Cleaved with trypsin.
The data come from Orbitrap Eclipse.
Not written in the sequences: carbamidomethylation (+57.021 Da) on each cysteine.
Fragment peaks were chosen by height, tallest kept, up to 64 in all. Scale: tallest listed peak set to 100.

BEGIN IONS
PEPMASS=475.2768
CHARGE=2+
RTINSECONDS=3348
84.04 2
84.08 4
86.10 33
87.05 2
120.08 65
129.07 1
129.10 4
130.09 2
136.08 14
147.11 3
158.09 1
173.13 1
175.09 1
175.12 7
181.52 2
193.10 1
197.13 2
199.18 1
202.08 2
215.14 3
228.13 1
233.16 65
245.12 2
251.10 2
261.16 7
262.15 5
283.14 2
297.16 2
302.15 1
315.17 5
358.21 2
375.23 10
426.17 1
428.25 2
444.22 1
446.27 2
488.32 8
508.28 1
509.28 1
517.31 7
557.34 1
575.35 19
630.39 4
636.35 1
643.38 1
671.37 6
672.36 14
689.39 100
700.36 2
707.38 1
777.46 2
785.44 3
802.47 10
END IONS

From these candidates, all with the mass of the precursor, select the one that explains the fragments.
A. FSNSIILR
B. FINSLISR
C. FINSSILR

Choice B, FINSLISR. b and y ions matched in the spectrum: 2 for A, 8 for B and 6 for C.

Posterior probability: 99%
Assignments:
| m/z | ion |
|---|---|
| 689.39 | y6 |
| 233.16 | a2 |
| 120.08 | imm. F |
| 86.10 | imm. L/I |
| 575.35 | y5 |
| 375.23 | y3 |
| 802.47 | y7 |
| 488.32 | y4 |
| 261.16 | b2 |
| 175.12 | y1 |
| 671.37 | b6-NH3 |
| 262.15 | y2 |
| 315.17 | int INS |
| 785.44 | y7-NH3 |
| 245.12 | y2-NH3 |
| 297.16 | int INS-H2O |
| 358.21 | y3-NH3 |
| 202.08 | int NS |
| 87.05 | imm. N |
| 428.25 | int INSL |
| 444.22 | b4-H2O |
| 158.09 | y1-NH3 |
| 228.13 | int IN |
| 557.34 | y5-H2O |